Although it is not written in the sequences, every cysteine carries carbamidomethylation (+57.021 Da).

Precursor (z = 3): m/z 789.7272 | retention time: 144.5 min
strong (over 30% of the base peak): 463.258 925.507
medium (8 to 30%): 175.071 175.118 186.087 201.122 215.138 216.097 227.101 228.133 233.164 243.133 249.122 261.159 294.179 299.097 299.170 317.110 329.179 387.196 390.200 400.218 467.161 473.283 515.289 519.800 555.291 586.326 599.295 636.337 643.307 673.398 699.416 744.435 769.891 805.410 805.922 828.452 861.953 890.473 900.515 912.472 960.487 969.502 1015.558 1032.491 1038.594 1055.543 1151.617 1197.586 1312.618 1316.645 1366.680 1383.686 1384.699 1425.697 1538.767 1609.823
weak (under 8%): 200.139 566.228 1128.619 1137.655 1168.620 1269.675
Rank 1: DSNINTIALLDERLEDFNFK
ID confidence: 90%
Error: -6.6 ppm; Intensity explained: 28%; Source protein: TRPM2 (MEDL_43346, A0A8S3TJJ3); Precursor neutral mass: 2366.160 Da
Marked peaks:
a2: 175.071
y2: 294.179
b3-H2O: 299.097
b3: 317.110
internal INT: 329.179
internal NTIA: 400.218
y4: 555.291
y9^2+: 599.295
y12^2+: 769.891
y13^2+: 805.410
y14^2+: 861.953
y15^2+: 912.472
y16-H2O^2+: 960.487
y16^2+: 969.502
y9: 1197.586
y10: 1312.618
y11: 1425.697
y12: 1538.767
y13: 1609.823

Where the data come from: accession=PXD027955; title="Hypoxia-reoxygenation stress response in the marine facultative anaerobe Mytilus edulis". Organism: Mytilus edulis. Sample conditions: material: digestive gland mitochondria; extract: phosphoprotein enrichment; treatment: hypoxia-reoxygenation (10 min anoxia, 15 min reoxygenation). Digested with trypsin. Instrument: Q Exactive.